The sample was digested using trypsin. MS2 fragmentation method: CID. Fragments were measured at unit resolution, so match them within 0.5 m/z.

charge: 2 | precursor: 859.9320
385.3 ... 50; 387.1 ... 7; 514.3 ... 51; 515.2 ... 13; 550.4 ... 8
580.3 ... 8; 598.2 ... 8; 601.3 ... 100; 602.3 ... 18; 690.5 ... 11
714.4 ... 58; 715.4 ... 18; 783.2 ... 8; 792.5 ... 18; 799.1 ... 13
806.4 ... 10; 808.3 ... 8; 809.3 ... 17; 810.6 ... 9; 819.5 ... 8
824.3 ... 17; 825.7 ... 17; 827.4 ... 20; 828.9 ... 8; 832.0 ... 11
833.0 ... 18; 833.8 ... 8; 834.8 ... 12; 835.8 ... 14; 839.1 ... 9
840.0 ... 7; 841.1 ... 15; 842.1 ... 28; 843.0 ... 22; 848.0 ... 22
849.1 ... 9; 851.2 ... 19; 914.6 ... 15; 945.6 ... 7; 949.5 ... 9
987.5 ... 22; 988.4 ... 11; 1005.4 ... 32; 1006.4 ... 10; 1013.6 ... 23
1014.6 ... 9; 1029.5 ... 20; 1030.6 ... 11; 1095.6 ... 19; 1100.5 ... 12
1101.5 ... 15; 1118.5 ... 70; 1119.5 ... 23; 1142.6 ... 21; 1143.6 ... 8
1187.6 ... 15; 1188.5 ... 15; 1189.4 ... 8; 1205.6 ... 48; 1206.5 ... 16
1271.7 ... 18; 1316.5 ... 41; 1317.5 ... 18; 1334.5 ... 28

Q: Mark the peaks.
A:
m/z 385.3: y3 +PLR
m/z 514.3: y4 +E
m/z 601.3: y5 +S
m/z 714.4: y6 +I
m/z 827.4: y7 +L
m/z 914.6: y8 +S
m/z 1029.5: y9 +D
m/z 1142.6: y10 +L
m/z 1271.7: y11 +E
m/z 1005.4: b9
m/z 1118.5: b10 +I
m/z 1205.6: b11 +S
m/z 1334.5: b12 +E
m/z 987.5: b9-18
m/z 1100.5: b10-18
m/z 1101.5: b10-17
m/z 1187.6: b11-18
m/z 1316.5: b12-18
m/z 851.2: parent-18^2+
m/z 515.2: y4 M+1
m/z 602.3: y5 M+1
m/z 715.4: y6 M+1
m/z 1006.4: b9 M+1
m/z 1030.6: y9 M+1
m/z 1119.5: b10 M+1
m/z 1143.6: y10 M+1
m/z 1206.5: b11 M+1

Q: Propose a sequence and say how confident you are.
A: DANFELDSLISEPLR - 99%